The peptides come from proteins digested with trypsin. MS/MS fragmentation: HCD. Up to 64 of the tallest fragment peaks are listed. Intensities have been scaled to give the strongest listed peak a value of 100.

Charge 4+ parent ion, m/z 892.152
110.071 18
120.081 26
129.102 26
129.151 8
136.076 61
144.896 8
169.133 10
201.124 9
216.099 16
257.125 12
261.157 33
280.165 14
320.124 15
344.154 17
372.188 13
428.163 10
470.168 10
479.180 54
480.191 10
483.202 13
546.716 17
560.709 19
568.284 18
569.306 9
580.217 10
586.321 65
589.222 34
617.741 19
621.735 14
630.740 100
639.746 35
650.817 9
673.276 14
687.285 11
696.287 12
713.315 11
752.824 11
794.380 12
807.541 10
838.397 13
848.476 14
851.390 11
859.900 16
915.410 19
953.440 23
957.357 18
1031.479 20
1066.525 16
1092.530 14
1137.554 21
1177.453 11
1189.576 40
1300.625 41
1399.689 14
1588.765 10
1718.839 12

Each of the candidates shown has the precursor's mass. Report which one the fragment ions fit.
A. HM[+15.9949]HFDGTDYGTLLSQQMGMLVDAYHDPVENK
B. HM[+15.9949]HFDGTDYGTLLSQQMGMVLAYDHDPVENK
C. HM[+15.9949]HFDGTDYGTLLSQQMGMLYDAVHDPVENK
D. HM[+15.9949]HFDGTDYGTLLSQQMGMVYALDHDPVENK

D, peptide HM[+15.9949]HFDGTDYGTLLSQQMGMVYALDHDPVENK. The number of matched b and y ions is 15 for A, 18 for B, 15 for C and 20 for D.

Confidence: 0.99
Fragment ions: imm H (110.071), imm F (120.081), y1-H2O (129.102), imm Y (136.076), internal LS (201.124), internal SQ (216.099), internal QQ (257.125), y2 (261.157), internal FDG (320.124), y3-H2O (372.188), b8-H2O++ (470.168), b8++ (479.180), b9++ (560.709), b10-H2O++ (580.217), y5 (586.321), b10++ (589.222), b11-H2O++ (630.740), b11++ (639.746), y11++ (650.817), b12-H2O++ (687.285), b12++ (696.287), b13++ (752.824), y14++ (794.380), y7 (838.397), y15-NH3++ (851.390), y15++ (859.900), b16-H2O++ (915.410), y8 (953.440), b8 (957.357), y18++ (1031.479), y9 (1066.525), y10 (1137.554), b10 (1177.453), y11 (1300.625), y12 (1399.689)